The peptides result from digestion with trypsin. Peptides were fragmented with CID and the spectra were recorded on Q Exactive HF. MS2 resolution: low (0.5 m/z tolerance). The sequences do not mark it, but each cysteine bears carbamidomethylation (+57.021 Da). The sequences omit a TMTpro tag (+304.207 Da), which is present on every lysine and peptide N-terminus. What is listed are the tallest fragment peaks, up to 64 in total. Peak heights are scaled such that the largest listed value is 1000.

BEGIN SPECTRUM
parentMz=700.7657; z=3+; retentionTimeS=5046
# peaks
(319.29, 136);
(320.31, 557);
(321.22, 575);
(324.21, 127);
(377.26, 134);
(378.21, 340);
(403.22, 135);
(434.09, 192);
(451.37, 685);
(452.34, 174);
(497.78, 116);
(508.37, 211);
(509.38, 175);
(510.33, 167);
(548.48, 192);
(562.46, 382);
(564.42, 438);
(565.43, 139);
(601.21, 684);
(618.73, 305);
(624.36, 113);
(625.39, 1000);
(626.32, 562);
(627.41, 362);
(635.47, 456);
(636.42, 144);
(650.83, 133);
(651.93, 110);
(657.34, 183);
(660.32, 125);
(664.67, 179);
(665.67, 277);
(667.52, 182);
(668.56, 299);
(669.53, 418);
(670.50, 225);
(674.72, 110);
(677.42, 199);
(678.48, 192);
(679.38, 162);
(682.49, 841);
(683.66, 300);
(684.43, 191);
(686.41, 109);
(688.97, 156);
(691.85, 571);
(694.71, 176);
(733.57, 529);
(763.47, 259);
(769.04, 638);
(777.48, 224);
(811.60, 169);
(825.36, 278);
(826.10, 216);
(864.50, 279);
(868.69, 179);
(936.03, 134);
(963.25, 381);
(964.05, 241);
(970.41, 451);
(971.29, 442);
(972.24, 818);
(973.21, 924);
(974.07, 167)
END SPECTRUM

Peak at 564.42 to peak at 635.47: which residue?
Spacing 71.05 -> alanine (A), residue mass 71.04.

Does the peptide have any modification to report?
The answer is no.

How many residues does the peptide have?
Residues: 10.

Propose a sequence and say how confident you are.
KEQELTQAIK (0.99)

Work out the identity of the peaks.
682.49 is y9++, 451.37 is y1, 769.04 is b8++, 733.57 is b7++, 635.47 is y3, 564.42 is y2, 669.53 is b6++, 562.46 is b4++, 618.73 is b5++, 864.50 is y5, 763.47 is y4, 452.34 is y1 isotope, 636.42 is y3 isotope, 565.43 is y2 isotope

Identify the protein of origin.
ESF1 homolog (ESF1, Q9H501), residues 800 to 809.